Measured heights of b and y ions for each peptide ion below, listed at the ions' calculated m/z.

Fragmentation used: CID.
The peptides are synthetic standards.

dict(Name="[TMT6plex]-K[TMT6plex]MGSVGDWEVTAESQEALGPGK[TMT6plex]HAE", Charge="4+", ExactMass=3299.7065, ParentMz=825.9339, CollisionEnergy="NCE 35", peakList={294.218: (3, "b1++"), 356.156: (3, "y3"), 357.211: (1, "y4++"), 359.738: (2, "b2++"), 370.215: (1, "y9+++"), 388.249: (2, "b3++"), 413.229: (1, "y10+++"), 431.765: (5, "b4++"), 434.248: (20, "y6++"), 455.916: (2, "y11+++"), 462.759: (26, "y7++"), 481.299: (8, "b5++"), 484.926: (1, "y12+++"), 509.810: (4, "b6++"), 519.301: (15, "y8++"), 527.941: (2, "y13+++"), 551.620: (2, "y14+++"), 554.819: (12, "y9++"), 567.323: (51, "b7++"), 585.302: (2, "y15+++"), 587.428: (13, "b1"), 618.325: (2, "y16+++"), 619.341: (8, "y10++"), 660.363: (19, "b8++"), 661.339: (8, "y17+++"), 683.370: (6, "y11++"), 713.414: (9, "y4"), 718.469: (8, "b2"), 723.366: (4, "y18+++"), 724.884: (92, "b9++"), 726.886: (16, "y12++"), 761.708: (14, "y19+++"), 770.436: (17, "y5"), 774.418: (66, "b10++"), 775.490: (24, "b3"), 780.715: (6, "y20+++"), 791.407: (18, "y13++"), 813.738: (14, "y21+++"), 842.749: (4, "y22+++"), 860.461: (27, "b12++"), 861.756: (7, "y23+++"), 862.522: (4, "b4"), 867.489: (46, "y6"), 877.450: (10, "y15++"), 905.436: (2, "y24+++"), 924.510: (100, "y7"), 926.984: (17, "y16++"), 961.591: (4, "b5"), 968.498: (13, "b14++"), 982.526: (6, "b22+++"), 991.505: (6, "y17++"), 1018.612: (6, "b6"), 1032.527: (15, "b15++"), 1037.594: (18, "y8"), 1051.892: (6, "b24+++"), 1084.545: (19, "y18++"), 1097.049: (17, "b16++"), 1108.631: (11, "y9"), 1132.567: (41, "b17++"), 1133.639: (25, "b7"), 1142.058: (2, "y19++"), 1170.569: (2, "y20++"), 1189.109: (23, "b18++"), 1217.620: (18, "b19++"), 1220.103: (3, "y21++"), 1237.674: (6, "y10"), 1263.619: (1, "y22++"), 1266.146: (1, "b20++"), 1294.657: (2, "b21++"), 1319.718: (1, "b8"), 1365.732: (1, "y11"), 1448.761: (2, "b9"), 1452.764: (2, "y12"), 1547.829: (1, "b10")})

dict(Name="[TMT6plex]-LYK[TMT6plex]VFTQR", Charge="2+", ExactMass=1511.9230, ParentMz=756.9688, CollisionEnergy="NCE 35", peakList={303.178: (7, "y2"), 325.685: (1, "y5++"), 343.254: (36, "b1"), 404.225: (17, "y3"), 481.826: (19, "b4++"), 504.314: (9, "y6++"), 506.318: (26, "b2"), 551.294: (39, "y4"), 555.360: (42, "b5++"), 585.845: (42, "y7++"), 605.884: (29, "b6++"), 650.362: (37, "y5"), 669.913: (100, "b7++"), 863.576: (51, "b3"), 962.644: (38, "b4"), 1007.620: (34, "y6"), 1109.712: (35, "b5"), 1170.683: (90, "y7"), 1210.760: (20, "b6"), 1338.819: (79, "b7")})

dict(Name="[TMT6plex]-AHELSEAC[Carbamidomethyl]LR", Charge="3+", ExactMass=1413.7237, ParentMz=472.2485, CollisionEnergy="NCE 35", peakList={175.119: (4, "y1"), 219.637: (11, "b2++"), 224.620: (1, "y3++"), 284.158: (85, "b3++"), 288.203: (8, "y2"), 301.207: (5, "b1"), 340.700: (100, "b4++"), 368.176: (6, "y6++"), 384.216: (32, "b5++"), 424.718: (9, "y7++"), 438.266: (41, "b2"), 448.234: (36, "y3"), 484.256: (8, "b7++"), 489.240: (1, "y8++"), 519.271: (41, "y4"), 557.769: (4, "y9++"), 564.271: (9, "b8++"), 567.309: (37, "b3"), 620.813: (2, "b9++"), 648.313: (29, "y5"), 680.393: (10, "b4"), 735.345: (86, "y6"), 767.425: (2, "b5"), 848.429: (12, "y7")})

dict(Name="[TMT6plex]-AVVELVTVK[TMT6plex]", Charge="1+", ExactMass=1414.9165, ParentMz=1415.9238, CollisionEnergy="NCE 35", peakList={400.276: (4, "b2"), 475.344: (6, "y2"), 499.344: (13, "b3"), 576.392: (22, "y3"), 628.387: (57, "b4"), 675.460: (11, "y4"), 741.471: (75, "b5"), 788.544: (14, "y5"), 840.539: (100, "b6"), 917.587: (11, "y6"), 941.587: (42, "b7"), 1016.655: (9, "y7"), 1040.655: (9, "b8"), 1115.724: (9, "y8")})

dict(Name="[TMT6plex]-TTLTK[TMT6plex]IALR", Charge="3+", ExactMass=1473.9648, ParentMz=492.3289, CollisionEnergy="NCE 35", peakList={175.119: (22, "y1"), 288.203: (2, "y2"), 331.218: (5, "b1"), 359.240: (3, "y3"), 415.295: (2, "y5++"), 432.266: (5, "b2"), 465.819: (7, "y6++"), 472.324: (7, "y4"), 502.331: (52, "b5++"), 522.361: (7, "y7++"), 545.350: (9, "b3"), 558.873: (43, "b6++"), 572.884: (20, "y8++"), 594.392: (93, "b7++"), 646.397: (2, "b4"), 650.934: (100, "b8++"), 829.582: (1, "y5"), 930.630: (1, "y6"), 1144.761: (1, "y8")})